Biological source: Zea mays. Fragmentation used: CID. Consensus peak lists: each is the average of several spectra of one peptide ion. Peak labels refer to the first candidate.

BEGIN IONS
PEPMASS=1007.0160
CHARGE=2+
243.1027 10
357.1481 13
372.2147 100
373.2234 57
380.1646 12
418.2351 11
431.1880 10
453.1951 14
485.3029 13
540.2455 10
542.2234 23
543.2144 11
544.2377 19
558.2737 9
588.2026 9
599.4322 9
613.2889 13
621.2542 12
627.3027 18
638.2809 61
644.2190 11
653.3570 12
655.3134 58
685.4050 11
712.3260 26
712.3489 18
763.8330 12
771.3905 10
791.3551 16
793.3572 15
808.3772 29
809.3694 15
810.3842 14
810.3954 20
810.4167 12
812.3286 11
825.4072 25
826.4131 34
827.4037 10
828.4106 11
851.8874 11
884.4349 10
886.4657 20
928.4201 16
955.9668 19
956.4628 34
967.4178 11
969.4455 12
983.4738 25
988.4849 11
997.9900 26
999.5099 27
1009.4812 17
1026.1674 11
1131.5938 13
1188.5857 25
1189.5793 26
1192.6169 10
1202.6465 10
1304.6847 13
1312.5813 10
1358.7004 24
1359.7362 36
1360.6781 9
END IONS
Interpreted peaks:
- 243.1027: b2
- 357.1481: b3
- 372.2147: y3
- 485.3029: y4
- 542.2234: b5
- 627.3027: a6
- 638.2809: b6-NH3
- 655.3134: b6
- 685.4050: y6
- 712.3260: b7
- 808.3772: b8-NH3
- 809.3694: b8-NH3 isotope
- 810.3842: b8-NH3 2nd isotope
- 825.4072: b8
- 983.4738: b10
- 997.9900: precursor-H2O 2+
- 1131.5938: y10
- 1188.5857: y11
- 1189.5793: y11 isotope
- 1358.7004: y13
Match: NQNGQLGLGTTEDSLLPQK
Estimated confidence: 99%
Mods: none
Elemental formula: C84H141N25O32
Monoisotopic mass: 2012.0174 Da
Intensity explained: 45%
Bond coverage: 11 of 18